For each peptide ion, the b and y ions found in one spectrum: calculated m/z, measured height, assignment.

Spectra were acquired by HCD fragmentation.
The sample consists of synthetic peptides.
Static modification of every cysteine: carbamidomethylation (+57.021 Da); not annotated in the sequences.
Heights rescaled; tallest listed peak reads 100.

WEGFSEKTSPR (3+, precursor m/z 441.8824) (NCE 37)
175.119 / 25 "y1"
272.172 / 23 "y2"
294.677 / 7 "y5(2+)"
316.129 / 6 "b2"
359.204 / 36 "y3"
402.714 / 14 "y7(2+)"
460.251 / 100 "y4"
476.248 / 8 "y8(2+)"
504.759 / 8 "y9(2+)"
569.280 / 3 "y10(2+)"
588.346 / 48 "y5"
717.389 / 20 "y6"
804.421 / 39 "y7"
951.489 / 3 "y8"

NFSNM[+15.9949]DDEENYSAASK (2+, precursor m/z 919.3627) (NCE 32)
147.113 / 25 "y1"
234.145 / 73 "y2"
262.119 / 85 "b2"
305.182 / 76 "y3"
349.151 / 21 "b3"
376.219 / 53 "y4"
463.251 / 100 "y5"
610.229 / 8 "b5"
626.314 / 44 "y6"
688.270 / 8 "y12(2+)"
725.256 / 4 "b6"
740.357 / 52 "y7"
840.283 / 3 "b7"
869.400 / 45 "y8"
998.443 / 39 "y9"
1098.368 / 5 "b9"
1113.469 / 44 "y10"
1212.411 / 4 "b10"
1228.496 / 61 "y11"
1375.532 / 14 "y12"
1489.575 / 12 "y13"
1576.607 / 23 "y14"

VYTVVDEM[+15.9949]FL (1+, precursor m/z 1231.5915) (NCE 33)
263.139 / 54 "b2"
279.170 / 16 "y2"
364.187 / 100 "b3"
426.206 / 17 "y3"
463.255 / 36 "b4"
562.324 / 4 "b5"
677.350 / 7 "b6"
769.344 / 3 "y6"
806.393 / 4 "b7"
953.428 / 3 "b8"

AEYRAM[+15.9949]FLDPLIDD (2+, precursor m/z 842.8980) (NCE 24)
201.087 / 4 "b2"
362.156 / 8 "y3"
475.240 / 1 "y4"
520.251 / 5 "b4"
557.255 / 8 "b9(2+)"
572.293 / 74 "y5"
591.289 / 4 "b5"
605.782 / 14 "b10(2+)"
662.324 / 8 "b11(2+)"
687.320 / 22 "y6"
738.324 / 13 "b6"
742.858 / 2 "y12(2+)"
800.404 / 2 "y7"
885.392 / 7 "b7"
947.472 / 3 "y8"
998.476 / 41 "b8"
1113.503 / 100 "b9"
1210.556 / 2 "b10"
1321.646 / 1 "y11"
1323.640 / 14 "b11"
1484.709 / 2 "y12"

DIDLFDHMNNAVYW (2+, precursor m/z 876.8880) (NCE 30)
205.097 / 65 "y1"
229.118 / 9 "b2"
344.145 / 12 "b3"
368.160 / 100 "y2"
457.229 / 4 "b4"
551.237 / 3 "b9(2+)"
604.298 / 2 "b5"
608.259 / 16 "b10(2+)"
643.777 / 16 "b11(2+)"
856.384 / 11 "b7"
987.424 / 16 "b8"
1101.467 / 10 "b9"
1215.510 / 13 "b10"
1286.547 / 46 "b11"
1385.615 / 38 "b12"
1548.679 / 5 "b13"

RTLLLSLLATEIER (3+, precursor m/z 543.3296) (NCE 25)
175.119 / 5 "y1"
304.162 / 7 "y2"
324.172 / 7 "y5(2+)"
342.724 / 11 "b6(2+)"
359.690 / 3 "y6(2+)"
399.266 / 21 "b7(2+)"
416.232 / 6 "y7(2+)"
417.246 / 18 "y3"
455.808 / 28 "b8(2+)"
484.324 / 9 "b4"
491.326 / 9 "b9(2+)"
541.850 / 5 "b10(2+)"
546.288 / 22 "y4"
597.408 / 14 "b5"
647.336 / 70 "y5"
684.440 / 53 "b6"
718.373 / 95 "y6"
797.524 / 100 "b7"
831.457 / 36 "y7"
910.608 / 18 "b8"
944.541 / 7 "y8"
981.646 / 8 "b9"
1031.573 / 4 "y9"

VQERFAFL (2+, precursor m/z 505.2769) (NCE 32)
132.102 / 43 "y1"
228.134 / 19 "b2"
279.170 / 36 "y2"
330.677 / 3 "b5(2+)"
513.278 / 13 "b4"
653.377 / 13 "y5"
660.346 / 21 "b5"
731.383 / 100 "b6"
782.420 / 100 "y6"
878.452 / 53 "b7"
910.478 / 63 "y7"

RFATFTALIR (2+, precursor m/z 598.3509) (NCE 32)
175.119 / 100 "y1"
288.203 / 4 "y2"
304.177 / 4 "b2"
362.692 / 3 "b6(2+)"
375.214 / 3 "b3"
398.211 / 5 "b7(2+)"
401.287 / 3 "y3"
454.753 / 4 "b8(2+)"
472.324 / 4 "y4"
476.262 / 3 "b4"
573.372 / 5 "y5"
623.330 / 4 "b5"
720.440 / 6 "y6"
724.378 / 6 "b6"
795.415 / 30 "b7"
821.488 / 8 "y7"
892.525 / 18 "y8"
908.499 / 35 "b8"
1021.583 / 22 "b9"
1039.594 / 32 "y9"

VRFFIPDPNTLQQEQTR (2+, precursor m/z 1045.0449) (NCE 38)
175.119 / 8 "y1"
256.177 / 6 "b2"
276.167 / 2 "y2"
403.245 / 2 "b3"
404.225 / 7 "y3"
502.262 / 1 "y8(2+)"
550.314 / 7 "b4"
607.810 / 2 "y10(2+)"
661.326 / 3 "y5"
663.398 / 13 "b5"
789.385 / 2 "y6"
875.477 / 100 "b7"
902.469 / 3 "y7"
1003.517 / 2 "y8"
1214.612 / 88 "y10"
1426.692 / 12 "y12"
1428.763 / 1 "b12"

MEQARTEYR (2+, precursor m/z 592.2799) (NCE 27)
175.119 / 15 "y1"
261.090 / 5 "b2"
338.182 / 100 "y2"
398.209 / 3 "y6(2+)"
462.238 / 32 "y7(2+)"
568.273 / 7 "y4"
616.287 / 3 "b5"
846.377 / 96 "b7"
1009.441 / 15 "b8"

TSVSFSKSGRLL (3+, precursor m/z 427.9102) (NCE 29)
132.102 / 3 "y1"
189.087 / 25 "b2"
245.186 / 1 "y2"
273.174 / 1 "y5(2+)"
337.221 / 7 "y6(2+)"
380.737 / 17 "y7(2+)"
401.287 / 1 "y3"
454.272 / 31 "y8(2+)"
458.309 / 13 "y4"
497.788 / 100 "y9(2+)"
545.341 / 52 "y5"
547.322 / 71 "y10(2+)"
590.838 / 73 "y11(2+)"
673.436 / 17 "y6"
760.468 / 32 "y7"
907.536 / 9 "y8"
994.568 / 13 "y9"

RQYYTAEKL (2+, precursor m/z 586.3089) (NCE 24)
132.102 / 3 "y1"
260.197 / 25 "y2"
285.167 / 2 "b2"
389.239 / 5 "y3"
448.230 / 2 "b3"
456.714 / 1 "b7(2+)"
460.277 / 3 "y4"
520.762 / 7 "b8(2+)"
561.324 / 2 "y5"
611.294 / 7 "b4"
712.341 / 10 "b5"
783.378 / 30 "b6"
912.421 / 100 "b7"
1015.509 / 1 "y8"
1040.516 / 5 "b8"

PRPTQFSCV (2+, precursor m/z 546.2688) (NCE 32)
118.086 / 25 "y1"
254.161 / 84 "b2"
278.117 / 100 "y2"
290.664 / 28 "b5(2+)"
364.198 / 34 "b6(2+)"
365.149 / 17 "y3"
407.714 / 31 "b7(2+)"
452.262 / 13 "b4"
487.729 / 14 "b8(2+)"
512.217 / 4 "y4"
580.320 / 97 "b5"
727.389 / 74 "b6"
814.421 / 82 "b7"
838.376 / 12 "y7"
974.451 / 9 "b8"
994.477 / 4 "y8"